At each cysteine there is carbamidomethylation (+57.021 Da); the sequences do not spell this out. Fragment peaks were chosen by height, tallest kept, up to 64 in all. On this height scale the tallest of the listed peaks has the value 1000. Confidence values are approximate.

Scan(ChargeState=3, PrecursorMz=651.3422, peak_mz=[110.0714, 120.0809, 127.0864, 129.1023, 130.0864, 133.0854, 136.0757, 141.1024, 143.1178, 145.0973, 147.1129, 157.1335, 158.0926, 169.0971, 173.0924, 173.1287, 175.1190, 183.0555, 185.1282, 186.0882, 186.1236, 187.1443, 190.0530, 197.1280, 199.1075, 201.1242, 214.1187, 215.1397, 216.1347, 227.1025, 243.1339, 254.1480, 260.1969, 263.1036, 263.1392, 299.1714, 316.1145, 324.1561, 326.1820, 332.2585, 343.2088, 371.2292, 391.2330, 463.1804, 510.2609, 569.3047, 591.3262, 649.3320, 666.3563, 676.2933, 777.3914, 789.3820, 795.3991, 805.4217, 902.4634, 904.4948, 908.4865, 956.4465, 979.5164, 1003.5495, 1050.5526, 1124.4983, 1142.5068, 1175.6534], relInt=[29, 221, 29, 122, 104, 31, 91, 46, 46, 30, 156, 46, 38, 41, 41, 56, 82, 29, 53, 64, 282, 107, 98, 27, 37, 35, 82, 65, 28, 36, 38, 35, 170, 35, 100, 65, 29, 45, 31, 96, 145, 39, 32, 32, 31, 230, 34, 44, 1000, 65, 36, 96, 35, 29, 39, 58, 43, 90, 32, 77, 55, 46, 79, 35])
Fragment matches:
imm(F)	120.08
int. PA-CO	141.10
int. AI-CO	157.13
y1-NH3	158.09
int. PA	169.10
y1	175.12
int. AI	185.13
a2	186.12
int. EP-CO	199.11
b2	214.12
int. LE-CO	215.14
int. EP	227.10
int. LE	243.13
int. FD	263.10
int. DEA	316.11
int. EPP	324.16
y3-NH3	326.18
y3	343.21
int. FDEA	463.18
y5	569.30
y6-NH3	649.33
y6	666.36
b6	676.29
y7-H2O	777.39
b7	789.38
y7	795.40
b8	902.46
y8	908.49
y9	979.52
y10	1050.55
ID: NVFDEAILAALEPPEPAR
Probability: 0.99
Modified residues: none
Formula: C88H138N22O28
Intensity explained: 59%
Cleavages seen: 11 of 17
Measured neutral mass: 1951.005 Da
Order not shown by the fragments: N1-V2, F3-A6, P14-E15, P16-A17

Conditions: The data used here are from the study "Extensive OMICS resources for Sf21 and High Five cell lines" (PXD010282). Organisms in this study: Spodoptera frugiperda and Trichoplusia ni. Sample details: strain: Sf21; material: cells; extract: tryptic peptides, high pH reversed-phase prefractionated; method: MaxQuant Andromeda peak list, HCD FTMS. Enzyme: trypsin. Charge deconvolution was applied to those fragments whose charge was readable.